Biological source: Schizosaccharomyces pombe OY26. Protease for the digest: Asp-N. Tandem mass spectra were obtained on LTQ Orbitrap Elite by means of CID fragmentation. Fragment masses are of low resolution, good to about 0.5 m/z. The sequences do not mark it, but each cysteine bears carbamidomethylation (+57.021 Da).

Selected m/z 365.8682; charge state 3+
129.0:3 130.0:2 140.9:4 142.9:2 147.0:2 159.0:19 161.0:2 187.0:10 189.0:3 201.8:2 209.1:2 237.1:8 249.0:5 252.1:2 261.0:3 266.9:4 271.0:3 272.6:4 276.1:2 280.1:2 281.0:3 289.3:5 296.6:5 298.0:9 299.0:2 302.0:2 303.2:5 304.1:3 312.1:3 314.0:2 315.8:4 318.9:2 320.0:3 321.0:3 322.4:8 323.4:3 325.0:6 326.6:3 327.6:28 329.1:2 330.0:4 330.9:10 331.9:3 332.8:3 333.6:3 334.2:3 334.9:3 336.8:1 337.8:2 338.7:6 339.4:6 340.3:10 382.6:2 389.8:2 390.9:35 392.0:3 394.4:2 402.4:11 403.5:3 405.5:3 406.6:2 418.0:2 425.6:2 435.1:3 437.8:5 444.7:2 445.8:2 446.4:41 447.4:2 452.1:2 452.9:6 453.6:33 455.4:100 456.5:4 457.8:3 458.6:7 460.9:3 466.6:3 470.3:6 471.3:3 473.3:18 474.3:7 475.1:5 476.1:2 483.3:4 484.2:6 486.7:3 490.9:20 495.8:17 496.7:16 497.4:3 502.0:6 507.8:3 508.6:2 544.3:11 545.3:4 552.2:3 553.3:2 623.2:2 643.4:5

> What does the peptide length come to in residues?
The peptide has 10 residues.

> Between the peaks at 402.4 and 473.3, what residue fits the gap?
Measured gap 70.9 versus residue mass 71.0: a match to alanine (A).

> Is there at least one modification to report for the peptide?
No, there is none to report.

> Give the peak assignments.
402.4	y3
473.3	y4
544.3	y5
643.4	y6
390.9	y7²⁺
455.4	y8²⁺
490.9	y9²⁺
327.6	y9³⁺
187.0	b2
552.2	b5
446.4	y8-H2O²⁺
159.0	a2
298.0	b3-H2O or y8-H2O³⁺
403.5	y3+i
474.3	y4+i
545.3	y5+i

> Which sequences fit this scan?
DAEHVAAVRK [confident, 99%]

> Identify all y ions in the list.
y3, y4, y5, y6, y7, y8 and y9.

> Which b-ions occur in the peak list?
b2 and b5.

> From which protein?
Phospho-2-dehydro-3-deoxyheptonate aldolase, tyrosine-inhibited (aro4, Q9UT09), residues 255 to 264.